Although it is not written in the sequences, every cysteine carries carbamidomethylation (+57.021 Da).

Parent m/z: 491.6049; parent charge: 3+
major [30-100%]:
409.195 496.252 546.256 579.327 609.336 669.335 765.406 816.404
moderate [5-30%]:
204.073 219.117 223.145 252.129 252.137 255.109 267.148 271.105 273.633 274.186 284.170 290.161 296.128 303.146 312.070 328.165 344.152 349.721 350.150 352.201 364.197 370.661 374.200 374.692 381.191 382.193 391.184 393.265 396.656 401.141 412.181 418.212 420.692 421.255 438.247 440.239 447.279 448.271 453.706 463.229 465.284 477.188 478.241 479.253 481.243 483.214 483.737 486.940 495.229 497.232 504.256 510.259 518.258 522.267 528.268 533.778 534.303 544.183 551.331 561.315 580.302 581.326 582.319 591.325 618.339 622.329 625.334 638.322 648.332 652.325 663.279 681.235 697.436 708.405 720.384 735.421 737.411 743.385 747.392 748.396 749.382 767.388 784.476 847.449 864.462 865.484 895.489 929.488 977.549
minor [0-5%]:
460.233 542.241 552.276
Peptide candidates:
1) HLTINWVIPDHK, confident
PTMs: none
Calculated mass: 1471.7936 Da
Precursor error: -0.5 ppm
Explained intensity: 41%
Backbone bonds with an ion: 7 of 11
Measured neutral mass: 1471.793 Da
Annotation: 267.148 [y2-NH3]; 284.170 [y2]; 290.161 [b5++]; 352.201 [b3]; 374.200 [b6-H2O++]; 374.692 [b6-NH3++]; 381.191 [y3-H2O]; 447.279 [b4-H2O]; 463.229 [int IPDH]; 465.284 [b4]; 478.241 [y4-H2O]; 496.252 [y4]; 551.331 [a5]; 561.315 [y9++]; 579.327 [b5]; 591.325 [y5-H2O]; 609.336 [y5]; 708.405 [y6]; 737.411 [a6]; 747.392 [b6-H2O]; 765.406 [b6]; 847.449 [b7-NH3]; 864.462 [b7]; 977.549 [b8]
Probably mixed in: RDHHLFFEAFR, 3+, precursor 492.25. Ions: 409.195 [b3]; 522.267 [y4]; 546.256 [b4]; 669.335 [y5]; 816.404 [y6]; 929.488 [y7]

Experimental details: The sample was sourced from Adineta vaga. Experimental condition: material: whole animal soluble protein extract. Enzyme: trypsin. Analysis was carried out on timsTOF Pro.